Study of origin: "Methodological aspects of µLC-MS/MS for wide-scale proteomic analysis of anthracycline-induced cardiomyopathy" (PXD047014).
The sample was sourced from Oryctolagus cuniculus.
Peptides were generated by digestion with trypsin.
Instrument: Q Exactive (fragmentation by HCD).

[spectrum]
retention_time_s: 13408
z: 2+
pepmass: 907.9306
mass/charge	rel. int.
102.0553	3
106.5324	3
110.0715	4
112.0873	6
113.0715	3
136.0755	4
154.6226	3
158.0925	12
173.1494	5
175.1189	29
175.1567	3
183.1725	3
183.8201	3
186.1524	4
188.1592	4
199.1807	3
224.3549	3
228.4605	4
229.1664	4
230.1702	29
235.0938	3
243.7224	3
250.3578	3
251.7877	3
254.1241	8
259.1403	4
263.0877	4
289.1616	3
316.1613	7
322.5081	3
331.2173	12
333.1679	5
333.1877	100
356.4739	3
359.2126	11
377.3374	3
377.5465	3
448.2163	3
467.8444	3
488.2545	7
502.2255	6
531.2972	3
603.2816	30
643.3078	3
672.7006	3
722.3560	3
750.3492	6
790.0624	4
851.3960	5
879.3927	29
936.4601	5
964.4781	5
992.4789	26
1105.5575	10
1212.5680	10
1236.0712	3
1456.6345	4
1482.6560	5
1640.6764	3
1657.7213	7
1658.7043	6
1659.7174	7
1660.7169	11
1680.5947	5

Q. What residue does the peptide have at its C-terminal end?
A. Residue: arginine (R).

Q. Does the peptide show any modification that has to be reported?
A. Yes - a TMT 6/10/11-plex tag on the N-terminus and methylthio (MMTS) blocking on C8.

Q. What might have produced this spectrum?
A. {"[TMT6plex]-EEDFELLC[Methylthio]LDGTR": 0.99}

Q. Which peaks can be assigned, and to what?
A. 333.1877 -> y3+, 603.2816 -> b3+, 175.1189 -> y1+, 230.1702 -> tag ion, 879.3927 -> b5+, 992.4789 -> b6+, 331.2173 -> a1+, 158.0925 -> y1-NH3+, 359.2126 -> b1+, 1105.5575 -> b7+, 1212.5680 -> y10+, 488.2545 -> b2+, 316.1613 -> y3-NH3+, 112.0873 -> imm. R-NH3, 750.3492 -> b4+, 1482.6560 -> b10+, 936.4601 -> y8+, 851.3960 -> a5+, 964.4781 -> a6+, 1456.6345 -> y12+, 263.0877 -> int(LC[Methylthio]), 259.1403 -> y2-NH3+, 102.0553 -> imm. E, 722.3560 -> a4+, 235.0938 -> int(LC[Methylthio]-CO), 448.2163 -> y4+

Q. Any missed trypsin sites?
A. None present.

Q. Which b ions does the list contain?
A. b1, b2, b3, b4, b5, b6, b7 and b10.

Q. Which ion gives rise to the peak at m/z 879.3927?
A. The ion observed at m/z 879.3927 is b5+. It represents the first 5 residues (EEDFE), charge 1+.

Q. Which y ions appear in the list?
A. y1, y3, y4, y8, y10 and y12.